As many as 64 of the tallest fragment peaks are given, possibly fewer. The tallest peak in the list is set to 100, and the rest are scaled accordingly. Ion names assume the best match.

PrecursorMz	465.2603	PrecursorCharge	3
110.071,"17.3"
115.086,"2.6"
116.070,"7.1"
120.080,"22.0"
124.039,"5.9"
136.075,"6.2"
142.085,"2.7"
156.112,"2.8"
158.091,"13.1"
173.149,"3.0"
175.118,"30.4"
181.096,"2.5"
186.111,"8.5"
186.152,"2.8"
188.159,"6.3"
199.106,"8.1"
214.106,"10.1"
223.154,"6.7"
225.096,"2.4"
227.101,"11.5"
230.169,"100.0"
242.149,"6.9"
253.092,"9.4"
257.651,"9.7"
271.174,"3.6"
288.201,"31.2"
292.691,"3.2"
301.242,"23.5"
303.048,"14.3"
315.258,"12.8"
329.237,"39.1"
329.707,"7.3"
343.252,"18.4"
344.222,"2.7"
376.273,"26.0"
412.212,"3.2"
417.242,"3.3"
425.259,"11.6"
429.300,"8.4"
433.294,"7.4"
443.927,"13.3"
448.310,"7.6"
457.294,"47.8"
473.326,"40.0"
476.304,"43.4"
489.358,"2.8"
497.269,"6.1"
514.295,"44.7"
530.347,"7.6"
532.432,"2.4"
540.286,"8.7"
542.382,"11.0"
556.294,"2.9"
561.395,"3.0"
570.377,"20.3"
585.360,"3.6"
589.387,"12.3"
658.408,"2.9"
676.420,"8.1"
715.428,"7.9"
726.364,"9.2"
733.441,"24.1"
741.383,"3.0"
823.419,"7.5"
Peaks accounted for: y1 175.118 | y2 288.201 | y3 417.242 | y4 514.295 | y4 2+ 257.651 | b1 329.237 | b2 476.304 | b3 589.387 | b4 676.420 | b5 733.441 | y1-NH3 158.091 | y2-NH3 271.174 | y4-NH3 497.269 | y7-CH4SO 741.383 | b4-H2O 658.408 | b5-H2O 715.428 | a1 301.242 | a2 448.310 | a3 561.395 | prec-CH4SO 3+ 443.927 | immonium F 120.080 | tag ion 230.169
Possible peptides:
1. [+229.1629]-VFLSGM[+15.9949]PELR [very strong]
PTMs: a TMT 6/10/11-plex tag on the N-terminus and oxidation on M6; Chemical formula: C60[13C]4H105N14[15N]O17S; Mass error: -3.4 ppm; Cleavages seen: 9 of 9; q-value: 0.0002; Observed mass: 1392.759 Da; Order not fixed by the main ion series: none
Another precursor seems to contribute: [+229.1629]-LNIPWDHIR/3 at m/z 464.93, with y3 425.259 | b2 457.294 | y4 540.286 | b3 570.377 | y5 726.364 | y6 823.419

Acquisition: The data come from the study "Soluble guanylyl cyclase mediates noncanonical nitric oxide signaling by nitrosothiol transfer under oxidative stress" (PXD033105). Species in the dataset: Mus musculus and Rattus norvegicus. Protein digestion was performed with trypsin. Measurements were performed with Q Exactive HF as the instrument.